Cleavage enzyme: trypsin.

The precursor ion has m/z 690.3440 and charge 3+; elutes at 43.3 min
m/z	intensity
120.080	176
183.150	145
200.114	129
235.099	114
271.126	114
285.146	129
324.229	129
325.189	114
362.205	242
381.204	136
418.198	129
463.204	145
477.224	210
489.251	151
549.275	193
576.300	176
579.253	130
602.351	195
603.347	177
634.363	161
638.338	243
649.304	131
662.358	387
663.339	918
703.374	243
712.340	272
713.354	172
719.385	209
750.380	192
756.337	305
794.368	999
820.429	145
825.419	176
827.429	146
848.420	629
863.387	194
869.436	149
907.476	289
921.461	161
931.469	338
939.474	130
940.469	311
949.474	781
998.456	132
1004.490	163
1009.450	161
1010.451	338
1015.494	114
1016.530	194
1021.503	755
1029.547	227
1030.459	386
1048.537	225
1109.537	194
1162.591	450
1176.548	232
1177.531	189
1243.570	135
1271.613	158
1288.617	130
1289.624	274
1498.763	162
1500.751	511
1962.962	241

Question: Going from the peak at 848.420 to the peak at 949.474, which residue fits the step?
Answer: The gap amounts to 101.054; the matching residue is threonine (T) at residue mass 101.048.

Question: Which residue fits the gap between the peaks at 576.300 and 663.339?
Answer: Taking the difference yields 87.039, in agreement with serine (S), residue mass 87.032.

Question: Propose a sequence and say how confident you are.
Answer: RQYTIGETVNLMSVDSQK
Confidence: 90%

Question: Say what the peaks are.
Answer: y3 362.205; y4 477.224; b4 549.275; y5 576.300; a5 634.363; b11^2+ 638.338; b5 662.358; y6 663.339; b6 719.385; y7 794.368; a7 820.429; b7 848.420; b8-H2O 931.469; b8 949.474; y9-NH3 1004.490; y9 1021.503; b9 1048.537; b10 1162.591

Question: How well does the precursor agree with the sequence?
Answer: The calculated m/z equals 690.3492; accordingly, the error equals -7.6 ppm.

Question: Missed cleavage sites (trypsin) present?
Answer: It contains 1, located after R1.

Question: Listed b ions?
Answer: b4, b5, b6, b7, b8, b9, b10 and b11.

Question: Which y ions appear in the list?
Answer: y3, y4, y5, y6, y7 and y9.